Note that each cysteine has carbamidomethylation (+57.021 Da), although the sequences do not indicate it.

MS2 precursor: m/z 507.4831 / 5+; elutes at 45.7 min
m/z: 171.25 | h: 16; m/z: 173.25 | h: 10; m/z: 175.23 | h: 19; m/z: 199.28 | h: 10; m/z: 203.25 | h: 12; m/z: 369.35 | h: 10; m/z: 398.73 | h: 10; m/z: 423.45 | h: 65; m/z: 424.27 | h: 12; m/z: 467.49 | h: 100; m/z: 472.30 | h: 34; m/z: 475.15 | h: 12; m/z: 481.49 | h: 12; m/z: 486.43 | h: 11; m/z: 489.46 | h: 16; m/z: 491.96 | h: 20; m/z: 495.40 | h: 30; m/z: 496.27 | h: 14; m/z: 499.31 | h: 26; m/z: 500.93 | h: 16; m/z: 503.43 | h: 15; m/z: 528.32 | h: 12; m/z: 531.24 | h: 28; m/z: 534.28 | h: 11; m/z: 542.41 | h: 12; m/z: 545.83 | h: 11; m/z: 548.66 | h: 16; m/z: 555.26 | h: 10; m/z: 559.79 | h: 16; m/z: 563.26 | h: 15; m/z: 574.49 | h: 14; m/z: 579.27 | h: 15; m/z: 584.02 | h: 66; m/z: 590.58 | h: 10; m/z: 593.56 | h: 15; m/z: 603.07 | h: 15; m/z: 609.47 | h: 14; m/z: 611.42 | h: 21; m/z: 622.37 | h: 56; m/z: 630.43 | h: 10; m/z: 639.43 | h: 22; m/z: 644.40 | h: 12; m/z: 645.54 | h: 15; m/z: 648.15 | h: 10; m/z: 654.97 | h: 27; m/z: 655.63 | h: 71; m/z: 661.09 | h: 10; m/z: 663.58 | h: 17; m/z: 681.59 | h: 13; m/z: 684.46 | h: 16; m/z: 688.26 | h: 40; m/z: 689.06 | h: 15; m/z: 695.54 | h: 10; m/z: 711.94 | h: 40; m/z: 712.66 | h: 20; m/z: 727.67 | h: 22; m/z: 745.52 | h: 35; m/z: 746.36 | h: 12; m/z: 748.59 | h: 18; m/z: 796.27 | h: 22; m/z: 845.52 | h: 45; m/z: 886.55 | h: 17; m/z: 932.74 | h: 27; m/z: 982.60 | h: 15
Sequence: TTPTAVVSSVHKTELHPGKLQFR
Confidence: confident
Also possible: none
Mods: none; Elemental formula: C113H185N33O33; Error: -0.8 ppm; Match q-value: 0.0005; Source protein: Dihydrolipoamide acetyltransferase component of pyruvate dehydrogenase complex (PDHX, A0A6J0SUB9); Position in protein: 155-177; Organism: Pogona vitticeps; Observed mass: 2532.379 Da
Peak assignments: 175.23 = y1, 203.25 = b2, 423.45 = y7^2+, 472.30 = b5, 491.96 = y8^2+, 563.26 = y4, 622.37 = y16^3+, 655.63 = b13^2+, 663.58 = y11^2+, 688.26 = y18^3+, 711.94 = y19^3+, 727.67 = y12^2+, 745.52 = y20^3+, 748.59 = y6, 796.27 = y13^2+, 845.52 = y7 or y14^2+, 932.74 = y16^2+, 982.60 = y8

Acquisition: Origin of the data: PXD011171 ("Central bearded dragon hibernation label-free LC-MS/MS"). The sample is from Pogona vitticeps. Tissue homogenized in RIPA buffer with protease inhibitors, trypsin digestion, nanoLC C18 60 min gradient, Orbitrap Fusion Lumos positive DDA, HCD with ion-trap MS2, label-free quantification, Mascot search. Enzymatic digestion was performed using trypsin. The measurements were made on Orbitrap Fusion Lumos. Low-resolution MS/MS; allow 0.5 m/z on fragment masses.